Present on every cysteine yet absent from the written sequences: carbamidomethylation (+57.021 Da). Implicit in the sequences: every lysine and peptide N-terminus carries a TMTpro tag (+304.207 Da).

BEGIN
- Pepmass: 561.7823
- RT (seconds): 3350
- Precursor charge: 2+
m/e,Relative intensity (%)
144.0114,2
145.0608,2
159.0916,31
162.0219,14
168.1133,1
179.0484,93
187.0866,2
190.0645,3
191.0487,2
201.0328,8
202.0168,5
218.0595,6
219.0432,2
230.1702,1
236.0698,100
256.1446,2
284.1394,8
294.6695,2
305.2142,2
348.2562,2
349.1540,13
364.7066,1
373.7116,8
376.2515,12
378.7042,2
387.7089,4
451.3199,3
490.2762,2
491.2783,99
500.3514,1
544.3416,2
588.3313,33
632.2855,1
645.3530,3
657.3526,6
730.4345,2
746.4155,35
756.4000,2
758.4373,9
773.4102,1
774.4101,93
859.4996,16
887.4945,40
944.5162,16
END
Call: ADPWLGC
Assignment confidence: secure
Other candidates: none in contention
Matched intensity: 87%
Cleavages seen: 6 of 6
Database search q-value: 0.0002
Protein: Small ribosomal subunit protein bS21m (Mrps21, P58059)
Residues: 81-87
Labelled peaks: y1+ 179.0484 | y2+ 236.0698 | y3+ 349.1540 | y5+ 632.2855 | b1+ 376.2515 | b2+ 491.2783 | b3+ 588.3313 | b4+ 774.4101 | b5+ 887.4945 | b6+ 944.5162 | y2-H2O+ 218.0595 | b4-H2O+ 756.4000 | a1+ 348.2562 | a4+ 746.4155 | a5+ 859.4996 | int(PW-CO) 256.1446 | int(PW) 284.1394 | Imm-W 159.0916 | whole tag 305.2142

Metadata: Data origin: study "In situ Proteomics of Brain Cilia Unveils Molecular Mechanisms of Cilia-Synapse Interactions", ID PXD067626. Sample source (organism): Mus musculus. Sample conditions: extract: streptavidin-enriched biotinylated proteins; fraction: fraction 5. Digestion enzyme: trypsin. Fragmentation = HCD.